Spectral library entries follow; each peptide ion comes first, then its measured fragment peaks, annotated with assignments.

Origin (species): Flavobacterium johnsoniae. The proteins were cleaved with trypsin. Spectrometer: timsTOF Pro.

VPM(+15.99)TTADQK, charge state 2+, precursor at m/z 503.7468
[227.161, 41]
[234.159, 24]
[245.088, 29]
[253.884, 41]
[258.140, 47] = y2-NH3
[266.114, 26]
[275.153, 26]
[275.169, 165] = y2
[311.169, 34]
[330.056, 32]
[341.672, 28]
[346.142, 35] = int. PM(+15.99)T
[365.108, 26]
[386.680, 41]
[403.219, 27]
[422.214, 42]
[422.716, 82]
[429.179, 25]
[434.216, 36]
[445.210, 38] = b4
[445.711, 137]
[461.229, 26] = y4
[461.243, 32]
[471.192, 32]
[495.758, 24]
[500.211, 24]
[512.005, 20]
[527.201, 25]
[546.188, 26]
[551.233, 20]
[562.275, 78] = y5
[569.261, 27]
[571.238, 30]
[572.267, 42]
[583.241, 27]
[612.358, 25]
[615.241, 21]
[615.257, 20]
[633.255, 136] = int. PM(+15.99)TTAD
[658.291, 20]
[663.331, 128] = y6
[668.339, 26]
[669.339, 33]
[682.297, 35]
[697.311, 25]
[728.362, 28]
[729.367, 28]
[732.316, 54] = b7
[733.319, 57]
[744.282, 26]
[745.388, 23]
[746.367, 157] = y7-CH4SO
[752.387, 21]
[758.288, 20]
[772.332, 27]
[792.391, 130]
[806.333, 26]
[810.368, 115] = y7
[843.410, 24]
[847.401, 28]
[907.406, 36]
[907.419, 1000] = y8
[909.407, 22]
[938.443, 28]
Posterior probability: 0.99

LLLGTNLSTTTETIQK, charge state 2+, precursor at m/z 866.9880
[197.129, 131]
[227.170, 147]
[356.191, 210]
[369.186, 82]
[386.203, 82] = int. LGTN
[387.209, 99]
[388.257, 99] = y3
[397.250, 84]
[397.284, 113] = b4
[436.248, 100]
[454.309, 145]
[460.233, 102]
[470.333, 95]
[480.172, 103]
[480.314, 179] = b5-H2O
[489.302, 123] = y4
[499.279, 87]
[531.193, 90]
[550.341, 86]
[555.755, 137]
[560.327, 100]
[567.354, 89]
[584.378, 94]
[591.277, 103]
[594.356, 570] = b6-H2O
[622.272, 123]
[623.371, 87]
[629.403, 84]
[636.382, 87]
[691.436, 86]
[697.465, 105]
[698.319, 174]
[708.444, 141]
[719.398, 94] = y6
[724.879, 100]
[725.442, 86] = b7
[732.290, 90]
[736.861, 126]
[745.894, 107]
[747.401, 186]
[750.333, 94]
[753.899, 373] = y14²⁺
[792.431, 99]
[811.438, 194]
[814.501, 126]
[814.885, 124]
[816.939, 103]
[820.442, 207] = y7
[844.987, 111]
[849.486, 141]
[858.950, 99]
[858.976, 197]
[877.502, 82]
[921.476, 241] = y8
[996.518, 86]
[1000.491, 86]
[1008.518, 280] = y9
[1009.521, 367]
[1102.552, 95]
[1235.646, 372] = y11
[1393.731, 120] = y13
[1733.865, 978]
[1733.958, 1000]
[1736.985, 204]
Posterior probability: 0.99

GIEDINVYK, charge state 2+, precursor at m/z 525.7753
[227.067, 52]
[228.135, 96] = int. IN
[241.384, 36]
[301.131, 42]
[310.170, 70] = y2
[312.154, 60]
[315.162, 33]
[318.671, 34]
[358.161, 138] = int. IED
[359.154, 40]
[363.165, 42]
[376.709, 34]
[380.721, 36]
[386.202, 53]
[393.246, 84]
[397.170, 40] = b4-H2O
[401.205, 37]
[404.218, 35]
[409.242, 49] = y3
[429.222, 34]
[431.719, 34] = y7-H2O²⁺
[442.232, 36] = int. DINV
[450.246, 41]
[472.203, 40] = int. EDIN
[484.613, 40]
[487.738, 53]
[494.254, 44]
[495.723, 46]
[497.215, 34]
[501.798, 34]
[506.329, 106]
[516.248, 47]
[521.223, 34]
[521.615, 75]
[523.289, 212] = y4
[532.265, 65]
[534.253, 36]
[543.280, 43]
[553.261, 76]
[560.261, 38]
[569.801, 33]
[571.270, 150]
[571.802, 34]
[576.785, 42]
[579.327, 62]
[593.811, 64]
[594.271, 35]
[594.306, 64]
[634.354, 37]
[636.370, 39] = y5
[651.841, 113]
[664.404, 140]
[666.405, 37]
[717.391, 58]
[723.364, 34] = b7-H2O
[751.397, 580] = y6
[778.449, 187]
[788.435, 78]
[789.409, 38]
[790.424, 51]
[862.430, 88] = y7-H2O
[880.444, 1000] = y7
[892.522, 60]
[1019.581, 45]
Posterior probability: 0.99